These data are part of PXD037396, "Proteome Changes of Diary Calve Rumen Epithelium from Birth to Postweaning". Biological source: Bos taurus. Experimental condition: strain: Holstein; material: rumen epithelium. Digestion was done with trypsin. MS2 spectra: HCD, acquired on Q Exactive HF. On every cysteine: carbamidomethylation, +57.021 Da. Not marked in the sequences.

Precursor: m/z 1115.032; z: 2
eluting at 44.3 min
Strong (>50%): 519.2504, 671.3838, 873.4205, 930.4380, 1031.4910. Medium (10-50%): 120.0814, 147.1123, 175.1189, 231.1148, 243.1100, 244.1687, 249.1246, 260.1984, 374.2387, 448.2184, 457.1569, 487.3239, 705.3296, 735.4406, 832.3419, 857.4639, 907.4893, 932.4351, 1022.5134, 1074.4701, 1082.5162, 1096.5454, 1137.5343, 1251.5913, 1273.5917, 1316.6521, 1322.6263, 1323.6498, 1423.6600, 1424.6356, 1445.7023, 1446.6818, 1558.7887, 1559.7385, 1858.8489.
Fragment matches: 671.38 y7, 1558.79 y15, 175.12 y1, 1445.70 y14, 243.11 b2, 857.46 y8, 1316.65 y13
Candidate peptides: {"NQQDGQLEDSSGLWPGAGTIR": 0.90}
Theoretical neutral mass: 2228.0458 Da
Backbone bonds with an ion: 7 of 20
Protein match: GDP-mannose pyrophosphorylase A (GMPPA, A0A3Q1LUY6)
Residues: 201-221
Species: Bos taurus
Measured neutral mass: 2228.049 Da
Order not fixed by the main ion series: N1-Q2, Q3-Q6, D9-L13, P15-I20